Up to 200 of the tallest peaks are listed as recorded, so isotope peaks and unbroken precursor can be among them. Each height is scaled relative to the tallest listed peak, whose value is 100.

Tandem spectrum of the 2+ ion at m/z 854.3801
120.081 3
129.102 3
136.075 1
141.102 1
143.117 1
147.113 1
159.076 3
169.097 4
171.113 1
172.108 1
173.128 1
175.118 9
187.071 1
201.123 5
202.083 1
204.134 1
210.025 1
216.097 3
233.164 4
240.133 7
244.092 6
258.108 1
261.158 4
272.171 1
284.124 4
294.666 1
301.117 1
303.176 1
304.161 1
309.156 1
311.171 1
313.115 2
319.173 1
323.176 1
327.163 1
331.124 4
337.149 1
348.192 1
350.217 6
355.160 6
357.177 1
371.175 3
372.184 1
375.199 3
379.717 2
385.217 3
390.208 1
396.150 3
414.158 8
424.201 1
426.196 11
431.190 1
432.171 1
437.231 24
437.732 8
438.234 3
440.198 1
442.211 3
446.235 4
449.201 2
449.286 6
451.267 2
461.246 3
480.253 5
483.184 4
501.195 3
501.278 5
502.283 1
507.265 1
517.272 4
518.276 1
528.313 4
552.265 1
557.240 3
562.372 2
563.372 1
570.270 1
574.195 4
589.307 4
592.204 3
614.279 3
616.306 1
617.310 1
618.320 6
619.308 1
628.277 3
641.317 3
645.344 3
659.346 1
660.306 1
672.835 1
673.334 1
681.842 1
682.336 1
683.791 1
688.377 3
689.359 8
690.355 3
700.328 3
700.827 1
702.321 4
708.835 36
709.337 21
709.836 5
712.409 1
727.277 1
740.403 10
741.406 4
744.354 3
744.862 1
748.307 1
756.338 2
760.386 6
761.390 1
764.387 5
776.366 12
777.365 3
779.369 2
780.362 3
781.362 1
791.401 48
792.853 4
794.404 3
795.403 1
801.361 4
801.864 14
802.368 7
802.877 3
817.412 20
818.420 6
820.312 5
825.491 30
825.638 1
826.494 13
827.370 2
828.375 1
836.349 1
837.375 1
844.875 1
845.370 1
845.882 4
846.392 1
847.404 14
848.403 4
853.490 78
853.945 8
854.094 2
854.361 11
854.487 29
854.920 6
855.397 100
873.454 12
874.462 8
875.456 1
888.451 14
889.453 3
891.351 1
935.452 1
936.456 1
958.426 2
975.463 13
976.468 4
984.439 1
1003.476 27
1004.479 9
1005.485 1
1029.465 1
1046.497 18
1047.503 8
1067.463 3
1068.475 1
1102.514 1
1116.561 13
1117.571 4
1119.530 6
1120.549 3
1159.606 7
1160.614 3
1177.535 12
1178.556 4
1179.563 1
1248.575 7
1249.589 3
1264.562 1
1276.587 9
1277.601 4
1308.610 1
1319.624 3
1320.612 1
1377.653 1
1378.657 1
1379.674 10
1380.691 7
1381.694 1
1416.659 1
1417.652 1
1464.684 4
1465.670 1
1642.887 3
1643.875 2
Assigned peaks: 175.118 (y1); 216.097 (a2); 244.092 (b2); 304.161 (y2); 313.115 (b3-H2O); 331.124 (b3); 372.184 (y8-NH3++); 375.199 (y3); 414.158 (b4-H2O); 432.171 (b4); 446.235 (y4); 517.272 (y5); 518.276 (y5 iso1); 574.195 (b5-H2O); 592.204 (b5); 618.320 (y6); 689.359 (y7); 760.386 (y8); 761.390 (y8 iso1); 845.370 (parent-H2O++); 845.882 (parent-NH3++); 846.392 (parent-NH3++ iso1); 1116.561 (y12); 1117.571 (y12 iso1); 1276.587 (y13); 1277.601 (y13 iso1); 1377.653 (y14); 1378.657 (y14 iso1); 1464.684 (y15)
Match: [Carbamidomethyl]-ADSTC[Carbamidomethyl]VDAAAATAAAER
How sure: weak
Next best: AD[Carbamidomethyl]STC[Carbamidomethyl]VDAAAATAAAER, very weak
Localization is not certain.
Measured neutral mass: 1706.746 Da

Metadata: The peptides result from digestion with trypsin. Instrument: Q Exactive, HCD.